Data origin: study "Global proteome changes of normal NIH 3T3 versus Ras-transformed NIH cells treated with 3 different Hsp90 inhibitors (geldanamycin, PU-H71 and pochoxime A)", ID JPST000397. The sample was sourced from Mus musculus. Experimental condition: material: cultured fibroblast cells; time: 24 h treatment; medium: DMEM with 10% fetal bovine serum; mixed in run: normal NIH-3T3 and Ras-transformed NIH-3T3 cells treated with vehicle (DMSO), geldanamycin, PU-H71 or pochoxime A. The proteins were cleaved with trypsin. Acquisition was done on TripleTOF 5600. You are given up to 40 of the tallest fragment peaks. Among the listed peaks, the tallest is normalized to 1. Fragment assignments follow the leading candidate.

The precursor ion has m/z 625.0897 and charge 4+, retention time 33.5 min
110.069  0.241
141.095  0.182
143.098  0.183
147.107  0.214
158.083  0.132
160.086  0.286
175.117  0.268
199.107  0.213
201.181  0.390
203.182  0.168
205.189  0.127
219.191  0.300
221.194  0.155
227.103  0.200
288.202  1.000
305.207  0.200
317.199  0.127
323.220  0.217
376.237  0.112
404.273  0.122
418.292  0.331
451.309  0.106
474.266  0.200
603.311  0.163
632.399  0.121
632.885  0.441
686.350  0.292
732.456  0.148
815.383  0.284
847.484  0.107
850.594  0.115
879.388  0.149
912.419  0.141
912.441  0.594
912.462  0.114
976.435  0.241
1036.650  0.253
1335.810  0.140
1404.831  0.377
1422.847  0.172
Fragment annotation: 175.117 y1 +R | 288.202 y2 +L | 474.266 y4 +AD | 603.311 y5 +E | 879.388 y7 +EM[Oxidation] | 976.435 y8 +P | 418.292 b1 +[iTRAQ8plex]-L | 850.594 b2 +K[iTRAQ8plex] | 1036.650 b4 +GE | 632.885 b6²⁺ +ID | 1335.810 b7 +A | 1422.847 b8 +S | 686.350 y6-CH4SO | 912.441 y8-CH4SO | 815.383 y15-H2O²⁺ | 1404.831 b8-H2O | 199.107 int. PE-CO | 227.103 int. PE | 732.456 int. K[iTRAQ8plex]GEI
Proposed sequence: [iTRAQ8plex]-LK[iTRAQ8plex]GEIDASVPEM[Oxidation]EADLR
Confidence in the match: 99%
Chemical formula: C93[13C]14H181N27[15N]2O36S | Monoisotopic mass: 2496.3355 Da | Error: -2.3 ppm | Bonds covered: 12 of 16 | Protein match: AHNAK nucleoprotein (Ahnak, E9Q616) | Taxon: Mus musculus | Observed mass: 2496.330 Da